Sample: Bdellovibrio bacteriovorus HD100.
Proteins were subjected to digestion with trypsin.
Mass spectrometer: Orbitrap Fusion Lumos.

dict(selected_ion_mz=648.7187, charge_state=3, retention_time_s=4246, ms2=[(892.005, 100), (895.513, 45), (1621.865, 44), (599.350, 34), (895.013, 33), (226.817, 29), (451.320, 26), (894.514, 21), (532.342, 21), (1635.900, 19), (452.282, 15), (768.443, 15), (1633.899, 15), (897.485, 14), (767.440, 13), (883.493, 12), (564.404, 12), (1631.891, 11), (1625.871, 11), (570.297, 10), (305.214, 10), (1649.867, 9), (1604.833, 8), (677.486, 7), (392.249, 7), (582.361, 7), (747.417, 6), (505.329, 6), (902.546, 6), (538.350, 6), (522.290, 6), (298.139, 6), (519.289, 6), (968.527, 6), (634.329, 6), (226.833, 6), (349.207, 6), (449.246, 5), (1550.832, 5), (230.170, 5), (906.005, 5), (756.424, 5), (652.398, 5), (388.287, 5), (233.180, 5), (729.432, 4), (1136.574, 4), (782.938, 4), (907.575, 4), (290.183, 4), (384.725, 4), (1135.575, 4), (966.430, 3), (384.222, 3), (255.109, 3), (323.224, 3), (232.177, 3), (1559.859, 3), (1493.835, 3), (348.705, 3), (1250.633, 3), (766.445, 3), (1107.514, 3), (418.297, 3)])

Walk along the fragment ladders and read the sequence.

Precursor m/z 648.7187, charge 3+, neutral mass 1943.134 Da.

From the C-terminus, the y series, with water plus one proton (19.018) as its origin:
y1 451.320: +432.302 = K(+304.21)
y2 564.404: +113.084 = L/I
y3 677.486: +113.082 = L/I
y5 907.575: +230.089 = a gap, perhaps E + T, or M + V
From the last y ion to the intact peptide (MH+): 1036.57 = a gap, not read here

Stepping through the b ions from the N-terminus, beginning from a proton (1.007):
b1 392.249: +391.242 = S with the terminal +304.21
b2 505.329: +113.080 = L/I
b3 652.398: +147.069 = F
b4 766.445: +114.047 = N
b? 1493.835: +727.390 = a gap, not read here
From the final b ion to the whole peptide (MH+ minus water): 432.30 = K(+304.21)

Between the cleavages of b 766.445 and y 907.575, by the precursor mass: 271.13 = a gap, perhaps D + R

Together the steps give [+304.2071]-SLFN<271.13><230.089>LLK[+304.2071], with each open stretch written as its mass. Mass does not tell L from I, so L stands for either.

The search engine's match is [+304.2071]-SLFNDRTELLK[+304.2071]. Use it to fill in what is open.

271.13 Da is DR, whose residues add up to 271.128.
230.089 Da is TE, whose residues add up to 230.090.
Calculated mass 1943.134 Da; observed 1943.134 Da.

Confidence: 99%
Interpreted peaks: 305.214 = tag ion | 392.249 = b1+ | 451.320 = y1+ | 505.329 = b2+ | 519.289 = b6++ | 532.342 = y6++ | 564.404 = y2+ | 634.329 = b8++ | 652.398 = b3+ | 677.486 = y3+ | 747.417 = b10++ | 766.445 = b4+ | 768.443 = y10-NH3++ | 907.575 = y5+ | 1250.633 = b8-NH3+ | 1493.835 = b10+